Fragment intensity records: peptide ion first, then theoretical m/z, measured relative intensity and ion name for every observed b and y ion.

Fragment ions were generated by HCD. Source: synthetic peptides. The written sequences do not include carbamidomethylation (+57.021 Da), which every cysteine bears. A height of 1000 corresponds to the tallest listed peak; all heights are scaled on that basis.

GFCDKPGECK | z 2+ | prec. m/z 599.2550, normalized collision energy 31
147.113 : 133 "y1", 205.097 : 164 "b2"
307.143 : 379 "y2", 359.681 : 46 "y6(2+)"
365.128 : 167 "b3", 436.186 : 34 "y3"
480.155 : 95 "b4", 493.208 : 59 "y4"
497.210 : 738 "y8(2+)", 570.744 : 174 "y9(2+)"
590.260 : 1000 "y5", 705.302 : 69 "b6"
718.355 : 245 "y6", 762.324 : 42 "b7"
833.382 : 317 "y7", 891.367 : 107 "b8"
993.413 : 515 "y8", 1051.397 : 52 "b9"

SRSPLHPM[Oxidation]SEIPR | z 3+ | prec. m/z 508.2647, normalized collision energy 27
175.119 : 26 "y1", 244.140 : 15 "b2"
272.172 : 23 "y2", 331.172 : 6 "b3"
339.688 : 163 "b6(2+)", 385.256 : 30 "y3"
388.214 : 16 "b7(2+)", 423.213 : 1000 "y7(2+)"
461.732 : 37 "b8(2+)", 491.742 : 35 "y8(2+)"
514.298 : 21 "y4", 541.309 : 142 "b5"
569.769 : 67 "b10(2+)", 596.811 : 18 "y10(2+)"
601.330 : 114 "y5", 626.311 : 72 "b11(2+)"
640.327 : 50 "y11(2+)", 674.838 : 6 "b12(2+)"
678.368 : 625 "b6", 748.366 : 29 "y6"
845.419 : 106 "y7"

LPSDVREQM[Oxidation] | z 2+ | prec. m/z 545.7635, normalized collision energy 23
166.053 : 93 "y1", 211.144 : 86 "b2"
298.176 : 20 "b3", 413.203 : 28 "b4"
440.695 : 34 "y7(2+)", 463.241 : 22 "b8(2+)"
489.221 : 1000 "y8(2+)", 579.255 : 37 "y4"
678.324 : 43 "y5", 793.351 : 42 "y6"
880.383 : 290 "y7", 925.474 : 39 "b8"
977.436 : 92 "y8"

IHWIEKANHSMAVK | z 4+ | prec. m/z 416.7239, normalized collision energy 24
147.113 : 222 "y1", 246.181 : 54 "y2"
251.150 : 345 "b2", 268.149 : 19 "y5(2+)"
317.218 : 167 "y3", 329.180 : 31 "y9(3+)"
336.679 : 19 "y6(2+)", 377.202 : 130 "b9(3+)"
393.700 : 18 "y7(2+)", 406.212 : 96 "b10(3+)"
429.219 : 150 "y8(2+)", 437.230 : 143 "b3"
448.259 : 150 "y4", 471.915 : 211 "y12(3+)"
473.571 : 21 "b12(3+)", 493.266 : 195 "y9(2+)"
496.769 : 21 "b8(2+)", 517.601 : 1000 "y13(3+)"
535.291 : 189 "y5", 557.787 : 150 "y10(2+)"
565.299 : 69 "b9(2+)", 614.329 : 189 "y11(2+)"
672.350 : 52 "y6", 679.356 : 28 "b5"
707.369 : 90 "y12(2+)", 709.854 : 139 "b12(2+)"

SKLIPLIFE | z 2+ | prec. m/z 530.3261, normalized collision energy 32
148.060 : 393 "y1", 216.134 : 161 "b2"
270.181 : 77 "b5(2+)", 295.129 : 1000 "y2"
326.723 : 10 "b6(2+)", 329.218 : 224 "b3"
383.265 : 277 "b7(2+)", 408.213 : 79 "y3"
442.302 : 530 "b4", 539.355 : 148 "b5"
618.350 : 410 "y5", 652.439 : 571 "b6"
731.434 : 7 "y6", 765.523 : 465 "b7"
912.592 : 45 "b8"

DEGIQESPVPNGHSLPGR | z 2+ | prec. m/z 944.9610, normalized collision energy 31
175.119 : 48 "y1", 232.140 : 22 "y2"
245.077 : 122 "b2", 302.098 : 407 "b3"
329.193 : 400 "y3", 415.182 : 126 "b4"
442.277 : 87 "y4", 467.746 : 103 "y9(2+)"
529.309 : 140 "y5", 543.241 : 40 "b5"
565.807 : 25 "y11(2+)", 609.323 : 58 "y12(2+)"
666.368 : 51 "y6", 672.284 : 82 "b6"
723.390 : 67 "y7", 737.873 : 52 "y14(2+)"
759.316 : 49 "b7", 822.926 : 25 "y16(2+)"
837.433 : 18 "y8", 934.485 : 1000 "y9"
955.437 : 20 "b9", 1033.554 : 63 "y10"
1130.607 : 807 "y11", 1217.639 : 440 "y12"
1346.681 : 243 "y13", 1447.645 : 21 "b14"
1474.740 : 170 "y14", 1560.729 : 48 "b15"

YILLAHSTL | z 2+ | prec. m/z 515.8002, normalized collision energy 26
132.102 : 30 "y1", 233.150 : 10 "y2"
277.155 : 405 "b2", 377.727 : 53 "y7(2+)"
390.239 : 76 "b3", 399.729 : 11 "b7(2+)"
434.269 : 12 "y8(2+)", 450.253 : 18 "b8(2+)"
457.241 : 85 "y4", 528.278 : 126 "y5"
641.362 : 177 "y6", 711.419 : 11 "b6"
754.446 : 1000 "y7", 798.451 : 15 "b7"
867.530 : 62 "y8", 899.499 : 31 "b8"

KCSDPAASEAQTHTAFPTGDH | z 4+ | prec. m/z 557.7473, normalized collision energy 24
156.077 : 97 "y1", 263.616 : 157 "y5(2+)"
271.104 : 12 "y2", 294.626 : 282 "b5(2+)"
328.125 : 18 "y3", 330.145 : 189 "b6(2+)"
337.151 : 47 "y6(2+)", 365.663 : 194 "b7(2+)"
409.179 : 79 "b8(2+)", 429.173 : 43 "y4"
471.213 : 23 "y13(3+)", 473.700 : 48 "b9(2+)"
491.192 : 361 "b4", 491.723 : 19 "y9(2+)"
500.223 : 176 "y14(3+)", 509.219 : 30 "b10(2+)"
523.902 : 88 "y15(3+)", 526.226 : 308 "y5"
542.246 : 85 "y10(2+)", 568.255 : 16 "b16(3+)"
579.932 : 35 "y17(3+)", 588.245 : 258 "b5"
606.276 : 127 "y11(2+)", 641.794 : 614 "y12(2+)"
659.282 : 664 "b6", 673.294 : 74 "y6"
692.302 : 12 "b13(2+)", 700.629 : 17 "y20(3+)"
706.315 : 362 "y13(2+)", 730.319 : 262 "b7"
742.825 : 24 "b14(2+)", 744.331 : 26 "y7"
749.831 : 1000 "y14(2+)", 778.344 : 144 "b15(2+)"
785.350 : 677 "y15(2+)", 817.351 : 43 "b8"
820.869 : 33 "y16(2+)", 845.379 : 36 "y8"
851.878 : 68 "b16(2+)", 946.393 : 13 "b9"
982.438 : 17 "y9", 1083.485 : 10 "y10"

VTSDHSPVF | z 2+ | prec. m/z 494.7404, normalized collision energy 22
166.086 : 864 "y1", 201.123 : 232 "b2"
265.155 : 25 "y2", 362.207 : 21 "y3"
362.667 : 156 "b7(2+)", 394.682 : 15 "y7(2+)"
412.201 : 294 "b8(2+)", 445.206 : 30 "y8(2+)"
627.273 : 73 "b6", 701.325 : 18 "y6"
724.326 : 110 "b7", 788.357 : 333 "y7"
823.394 : 1000 "b8", 889.405 : 126 "y8"

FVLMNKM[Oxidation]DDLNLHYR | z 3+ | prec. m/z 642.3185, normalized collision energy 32
175.119 : 233 "y1", 238.124 : 123 "y3(2+)"
247.144 : 1000 "b2", 294.666 : 81 "y4(2+)"
338.182 : 390 "y2", 351.688 : 62 "y5(2+)"
360.228 : 203 "b3", 408.230 : 129 "y6(2+)"
465.743 : 49 "y7(2+)", 475.241 : 574 "y3"
491.269 : 21 "b4", 523.257 : 51 "y8(2+)"
555.752 : 38 "b9(2+)", 588.325 : 318 "y4"
596.774 : 62 "y9(2+)", 660.822 : 194 "y10(2+)"
669.315 : 43 "b11(2+)", 702.368 : 443 "y5"
717.843 : 340 "y11(2+)", 783.364 : 406 "y12(2+)"
794.387 : 45 "b13(2+)", 815.452 : 229 "y6"
839.906 : 652 "y13(2+)", 889.440 : 56 "y14(2+)"
930.479 : 139 "y7", 995.469 : 31 "b8"
1045.506 : 239 "y8", 1110.496 : 84 "b9"
1192.542 : 166 "y9", 1434.679 : 25 "y11"

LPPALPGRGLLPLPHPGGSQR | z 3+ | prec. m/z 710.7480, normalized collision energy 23
175.119 : 20 "y1", 211.144 : 219 "b2"
301.156 : 13 "y6(2+)", 418.212 : 116 "y8(2+)"
492.318 : 95 "b5", 523.281 : 69 "y10(2+)"
543.345 : 53 "b11(2+)", 591.872 : 20 "b12(2+)"
601.305 : 142 "y6", 648.414 : 82 "b13(2+)"
738.364 : 19 "y7", 765.469 : 104 "b15(2+)"
819.963 : 183 "y16(2+)", 835.417 : 102 "y8"
876.505 : 16 "y17(2+)", 912.024 : 36 "y18(2+)"
960.550 : 1000 "y19(2+)", 1045.554 : 22 "y10"
1085.683 : 67 "b11", 1295.820 : 50 "b13"

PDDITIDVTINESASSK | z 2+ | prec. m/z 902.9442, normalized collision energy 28
147.113 : 61 "y1", 213.087 : 110 "b2"
328.114 : 825 "b3", 441.198 : 482 "b4"
542.246 : 380 "b5", 655.330 : 128 "b6"
722.332 : 311 "y7", 770.357 : 131 "b7"
835.416 : 185 "y8", 869.425 : 127 "b8"
936.463 : 480 "y9", 1035.532 : 322 "y10"
1150.559 : 1000 "y11", 1263.643 : 477 "y12"
1364.690 : 570 "y13"

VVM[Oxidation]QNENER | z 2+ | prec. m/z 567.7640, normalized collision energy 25
175.119 : 152 "y1", 199.144 : 209 "b2"
346.180 : 170 "b3", 468.696 : 1000 "y7(2+)"
518.230 : 253 "y8(2+)", 661.290 : 282 "y5"
789.349 : 359 "y6", 936.384 : 592 "y7"